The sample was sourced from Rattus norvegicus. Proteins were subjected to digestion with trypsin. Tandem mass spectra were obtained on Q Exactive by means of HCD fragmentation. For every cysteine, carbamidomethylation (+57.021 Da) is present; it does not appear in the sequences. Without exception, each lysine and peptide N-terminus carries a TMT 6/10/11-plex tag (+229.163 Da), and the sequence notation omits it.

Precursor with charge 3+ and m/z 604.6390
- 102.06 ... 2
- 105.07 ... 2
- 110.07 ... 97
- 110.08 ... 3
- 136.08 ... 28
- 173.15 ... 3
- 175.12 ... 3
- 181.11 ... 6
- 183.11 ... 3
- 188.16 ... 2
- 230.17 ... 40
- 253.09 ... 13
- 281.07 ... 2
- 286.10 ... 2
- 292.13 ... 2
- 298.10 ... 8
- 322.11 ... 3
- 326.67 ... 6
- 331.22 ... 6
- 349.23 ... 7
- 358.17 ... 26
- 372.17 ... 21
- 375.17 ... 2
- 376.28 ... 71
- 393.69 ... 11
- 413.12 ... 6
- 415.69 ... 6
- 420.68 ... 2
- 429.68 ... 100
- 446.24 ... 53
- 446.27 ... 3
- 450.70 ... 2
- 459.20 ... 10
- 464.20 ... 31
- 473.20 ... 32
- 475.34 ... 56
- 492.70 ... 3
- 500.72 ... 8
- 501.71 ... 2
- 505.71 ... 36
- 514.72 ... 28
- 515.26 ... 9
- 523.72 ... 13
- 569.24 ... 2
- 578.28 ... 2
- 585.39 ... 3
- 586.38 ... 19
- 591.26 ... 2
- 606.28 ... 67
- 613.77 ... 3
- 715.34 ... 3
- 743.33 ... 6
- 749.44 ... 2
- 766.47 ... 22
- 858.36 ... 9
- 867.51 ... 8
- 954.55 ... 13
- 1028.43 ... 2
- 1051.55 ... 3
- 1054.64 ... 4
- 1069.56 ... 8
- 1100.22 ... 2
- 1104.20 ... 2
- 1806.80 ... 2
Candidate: TN(deam)CHDSTYQVK (confidence 0.99)
Monoisotopic mass: 1810.8925 Da
Mass error: +1.4 ppm
Share of listed intensity explained: 81%
Protein match: Eosinophil-associated, ribonuclease A family, member 1 like 1 (Ear1l1, Q5GAM3)
Protein positions: 93-103
Residues the ladder does not order: Y8-Q9
Matched peaks:
- b5(2+), 429.68
- imm H, 110.07
- y1, 376.28
- b3, 606.28
- y2, 475.34
- b2, 446.24
- whole tag, 230.17
- b6(2+), 473.20
- b6-H2O(2+), 464.20
- b7-H2O(2+), 514.72
- imm Y, 136.08
- y4, 766.47
- b4(2+), 372.17
- y3-NH3, 586.38
- int HD, 253.09
- b7(2+), 523.72
- y6, 954.55
- b5, 858.36
- int CH, 298.10
- y7, 1069.56
- y5, 867.51
- int N(deam)CH, 413.12
- b1, 331.22
- b4, 743.33
- y3-H2O, 585.39
- a4, 715.34
- int YQ, 292.13
- b7-H2O, 1028.43
- b5-H2O(2+), 420.68
- a3, 578.28
- y4-NH3, 749.44